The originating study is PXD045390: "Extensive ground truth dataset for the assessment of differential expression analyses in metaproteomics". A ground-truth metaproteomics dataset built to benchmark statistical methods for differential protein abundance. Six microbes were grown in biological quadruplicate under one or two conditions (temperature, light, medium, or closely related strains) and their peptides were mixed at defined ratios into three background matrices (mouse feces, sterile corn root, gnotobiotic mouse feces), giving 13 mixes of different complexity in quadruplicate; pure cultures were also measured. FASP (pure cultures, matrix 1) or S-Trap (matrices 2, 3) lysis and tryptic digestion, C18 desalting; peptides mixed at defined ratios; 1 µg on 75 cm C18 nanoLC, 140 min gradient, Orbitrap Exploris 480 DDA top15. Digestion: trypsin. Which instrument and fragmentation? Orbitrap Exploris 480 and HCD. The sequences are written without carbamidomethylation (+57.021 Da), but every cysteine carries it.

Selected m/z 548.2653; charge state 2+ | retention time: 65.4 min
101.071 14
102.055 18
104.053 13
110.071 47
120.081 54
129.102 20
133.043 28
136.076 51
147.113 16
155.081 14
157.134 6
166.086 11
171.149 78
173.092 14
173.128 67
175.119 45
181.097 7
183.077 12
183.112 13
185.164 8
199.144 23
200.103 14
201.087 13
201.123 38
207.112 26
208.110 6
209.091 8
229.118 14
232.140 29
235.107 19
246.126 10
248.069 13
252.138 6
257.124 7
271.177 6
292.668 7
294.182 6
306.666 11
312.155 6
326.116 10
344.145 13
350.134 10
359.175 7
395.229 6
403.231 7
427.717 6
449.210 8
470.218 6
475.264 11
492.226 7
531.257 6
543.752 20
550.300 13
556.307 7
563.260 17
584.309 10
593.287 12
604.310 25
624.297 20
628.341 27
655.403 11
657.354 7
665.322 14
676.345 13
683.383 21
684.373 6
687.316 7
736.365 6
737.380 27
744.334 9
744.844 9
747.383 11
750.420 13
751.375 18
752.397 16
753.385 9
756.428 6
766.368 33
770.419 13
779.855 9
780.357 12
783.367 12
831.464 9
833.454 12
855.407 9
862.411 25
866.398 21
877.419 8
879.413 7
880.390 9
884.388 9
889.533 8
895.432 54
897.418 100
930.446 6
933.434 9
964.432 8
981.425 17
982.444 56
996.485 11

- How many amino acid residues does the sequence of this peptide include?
  Peptide length = 9 residues.

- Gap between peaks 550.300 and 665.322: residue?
  Observed difference: 115.022. Matching residue: aspartate (D). Residue mass: 115.027.

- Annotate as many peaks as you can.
  * 173.128 = a2
* 982.444 = y8
* 895.432 = y7
* 120.081 = F immonium
* 175.119 = y1
* 201.123 = b2
* 766.368 = y6
* 102.055 = E immonium
* 665.322 = y5
* 550.300 = y4
* 183.112 = b2-18
* 964.432 = y8-18
* 877.419 = y7-18
* 403.231 = y3
* 312.155 = b3-18

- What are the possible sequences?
  LSETDFVER - 90%
Likely interfering peptide: LDDFGGDISR (2+), giving b2 229.118, b3 344.145, y7 751.375, y8 866.398, y9 981.425